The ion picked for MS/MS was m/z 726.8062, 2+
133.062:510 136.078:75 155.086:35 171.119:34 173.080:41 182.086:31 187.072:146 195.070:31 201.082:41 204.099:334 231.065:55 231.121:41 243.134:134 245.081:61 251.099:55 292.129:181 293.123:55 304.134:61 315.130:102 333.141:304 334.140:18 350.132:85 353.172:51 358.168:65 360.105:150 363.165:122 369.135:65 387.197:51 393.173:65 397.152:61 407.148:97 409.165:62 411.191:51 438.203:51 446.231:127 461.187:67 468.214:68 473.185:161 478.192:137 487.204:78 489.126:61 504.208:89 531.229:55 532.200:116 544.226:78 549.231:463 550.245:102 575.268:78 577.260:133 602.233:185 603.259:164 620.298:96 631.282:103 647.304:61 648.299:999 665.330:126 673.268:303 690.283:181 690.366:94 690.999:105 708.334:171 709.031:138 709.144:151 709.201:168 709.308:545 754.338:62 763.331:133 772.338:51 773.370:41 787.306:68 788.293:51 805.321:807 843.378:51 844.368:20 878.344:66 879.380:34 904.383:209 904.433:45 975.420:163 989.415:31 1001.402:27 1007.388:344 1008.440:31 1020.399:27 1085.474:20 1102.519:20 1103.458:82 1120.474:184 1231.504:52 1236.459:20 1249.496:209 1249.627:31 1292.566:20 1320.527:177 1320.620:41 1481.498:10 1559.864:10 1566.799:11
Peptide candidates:
  ADYQAVDDEIEAN, 0.99
Formula: C60H89N15O27 | Theoretical neutral mass: 1451.6052 Da | Precursor error: -5.1 ppm | Explained intensity: 60% | Species: Homo sapiens
Explained peaks:
133.062,y1
204.099,y2
333.141,y3
446.231,y4
575.268,y5
690.283,y6
805.321,y7
904.383,y8
975.420,y9
187.072,b2
350.132,b3
478.192,b4
549.231,b5
648.299,b6
763.331,b7
878.344,b8
1007.388,b9
1120.474,b10
315.130,y3-H2O
673.268,y6-NH3
787.306,y7-H2O
788.293,y7-NH3
1085.474,y10-H2O
531.229,b5-H2O
532.200,b5-NH3
631.282,b6-NH3
1103.458,b10-NH3
1231.504,b11-H2O
243.134,int EI
292.129,int YQ
360.105,int DDE
363.165,int YQA
473.185,int DDEI
487.204,int DEIE
136.078,imm Y

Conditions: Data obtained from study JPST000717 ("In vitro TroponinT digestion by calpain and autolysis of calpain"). The sample material stems from Homo sapiens. In vitro proteolysis assay in which troponin T was digested by calpain-1 or calpain-2 for different times, and autolysis and cross-cleavage of calpains were examined. Digests were labelled with iTRAQ and analysed by LC-MS/MS to map cleavage sites and compare time courses between isoforms. Sample conditions: material: in vitro protein digest (troponin T and calpain); treatment: calpain digestion. Proteolysis was carried out with trypsin. The experiment used TripleTOF 5600 as its mass spectrometer.